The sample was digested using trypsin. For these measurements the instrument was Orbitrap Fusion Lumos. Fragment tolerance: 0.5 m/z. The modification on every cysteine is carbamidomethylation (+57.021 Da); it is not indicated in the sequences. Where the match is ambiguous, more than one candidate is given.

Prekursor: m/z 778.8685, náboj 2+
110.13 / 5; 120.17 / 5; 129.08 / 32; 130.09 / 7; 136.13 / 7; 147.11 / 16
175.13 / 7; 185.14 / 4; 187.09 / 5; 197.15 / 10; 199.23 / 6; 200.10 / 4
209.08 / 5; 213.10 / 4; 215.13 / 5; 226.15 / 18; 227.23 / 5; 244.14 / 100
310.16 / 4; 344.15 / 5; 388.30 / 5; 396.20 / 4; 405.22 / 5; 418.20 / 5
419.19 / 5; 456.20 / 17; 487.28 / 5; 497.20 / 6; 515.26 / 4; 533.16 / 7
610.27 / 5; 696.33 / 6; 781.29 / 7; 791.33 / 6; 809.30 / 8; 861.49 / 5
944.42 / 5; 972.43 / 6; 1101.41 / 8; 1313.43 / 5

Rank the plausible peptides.
KAW(diox)DYLYEPDPK
Confidence: fairly high, 90%

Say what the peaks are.
129.08	y(1)-H2O
136.13	imm. Y
147.11	y(1)
200.10	b(2)
226.15	y(2)-H2O
244.14	y(2)
405.22	b(6)++
418.20	b(3)
456.20	y(4)
515.26	b(4)-H2O
533.16	b(4)
696.33	b(5)
781.29	a(6)
791.33	b(6)-H2O
809.30	b(6)
861.49	y(7)
944.42	a(7)
972.43	b(7)
1101.41	b(8)
1313.43	b(10)

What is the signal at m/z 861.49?
Peak at m/z 861.49, assigned y(7): the last 7 residues (LYEPDPK), charge 1+.